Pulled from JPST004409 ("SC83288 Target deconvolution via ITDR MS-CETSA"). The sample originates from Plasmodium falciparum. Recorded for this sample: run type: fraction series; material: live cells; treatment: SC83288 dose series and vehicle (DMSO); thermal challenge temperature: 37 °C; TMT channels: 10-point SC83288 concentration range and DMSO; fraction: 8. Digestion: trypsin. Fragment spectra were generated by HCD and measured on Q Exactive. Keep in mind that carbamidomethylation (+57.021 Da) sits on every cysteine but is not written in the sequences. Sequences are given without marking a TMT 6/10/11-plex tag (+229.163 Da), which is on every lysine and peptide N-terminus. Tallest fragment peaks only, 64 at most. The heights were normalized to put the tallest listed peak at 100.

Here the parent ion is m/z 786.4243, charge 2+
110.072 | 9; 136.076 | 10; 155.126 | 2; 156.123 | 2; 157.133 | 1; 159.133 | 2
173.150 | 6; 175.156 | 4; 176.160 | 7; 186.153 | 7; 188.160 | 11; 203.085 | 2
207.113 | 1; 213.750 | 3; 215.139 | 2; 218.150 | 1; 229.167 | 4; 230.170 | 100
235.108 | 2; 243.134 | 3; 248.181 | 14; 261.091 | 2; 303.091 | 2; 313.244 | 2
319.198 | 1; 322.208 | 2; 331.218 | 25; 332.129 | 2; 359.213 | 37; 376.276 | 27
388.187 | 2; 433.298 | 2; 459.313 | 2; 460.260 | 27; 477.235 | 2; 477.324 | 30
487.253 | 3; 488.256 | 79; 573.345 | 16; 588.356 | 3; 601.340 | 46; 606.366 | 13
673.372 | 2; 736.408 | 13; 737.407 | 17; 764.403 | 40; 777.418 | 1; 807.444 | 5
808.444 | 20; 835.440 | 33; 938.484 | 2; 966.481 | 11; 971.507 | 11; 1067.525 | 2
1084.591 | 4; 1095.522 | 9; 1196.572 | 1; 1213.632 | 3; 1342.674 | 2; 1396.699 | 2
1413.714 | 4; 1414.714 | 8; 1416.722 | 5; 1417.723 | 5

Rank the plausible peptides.
EELYAMETK
Est. probability: 99%

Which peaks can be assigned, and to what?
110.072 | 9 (unknown); 136.076 | 10 (Imm-Y); 155.126 | 2 (unknown); 156.123 | 2 (unknown); 157.133 | 1 (unknown); 159.133 | 2 (unknown)
173.150 | 6 (unknown); 175.156 | 4 (unknown); 176.160 | 7 (unknown); 186.153 | 7 (unknown); 188.160 | 11 (unknown); 203.085 | 2 (int AM)
207.113 | 1 (int YA-CO); 213.750 | 3 (unknown); 215.139 | 2 (int EL-CO); 218.150 | 1 (unknown); 229.167 | 4 (unknown); 230.170 | 100 (intact tag)
235.108 | 2 (int YA); 243.134 | 3 (int EL); 248.181 | 14 (unknown); 261.091 | 2 (int ME); 303.091 | 2 (unknown); 313.244 | 2 (unknown)
319.198 | 1 (unknown); 322.208 | 2 (unknown); 331.218 | 25 (a1+); 332.129 | 2 (int AME); 359.213 | 37 (b1+); 376.276 | 27 (y1+)
388.187 | 2 (unknown); 433.298 | 2 (unknown); 459.313 | 2 (y2-H2O+); 460.260 | 27 (a2+); 477.235 | 2 (int ELYA); 477.324 | 30 (y2+)
487.253 | 3 (unknown); 488.256 | 79 (b2+); 573.345 | 16 (a3+); 588.356 | 3 (y3-H2O+); 601.340 | 46 (b3+); 606.366 | 13 (y3+)
673.372 | 2 (unknown); 736.408 | 13 (a4+); 737.407 | 17 (y4+); 764.403 | 40 (b4+); 777.418 | 1 (precursor-H2O++); 807.444 | 5 (a5+)
808.444 | 20 (y5+); 835.440 | 33 (b5+); 938.484 | 2 (a6+); 966.481 | 11 (b6+); 971.507 | 11 (y6+); 1067.525 | 2 (a7+)
1084.591 | 4 (y7+); 1095.522 | 9 (b7+); 1196.572 | 1 (b8+); 1213.632 | 3 (y8+); 1342.674 | 2 (unknown); 1396.699 | 2 (unknown)
1413.714 | 4 (unknown); 1414.714 | 8 (unknown); 1416.722 | 5 (unknown); 1417.723 | 5 (unknown)

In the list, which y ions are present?
y1, y2, y3, y4, y5, y6, y7 and y8.

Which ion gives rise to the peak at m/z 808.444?
The peak at m/z 808.444 is assigned to y5+, which represents the last 5 residues (AMETK), charge 1+.

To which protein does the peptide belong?
Tudor staphylococcal nuclease (PF3D7_1136300, Q8II01), residues 309 to 317.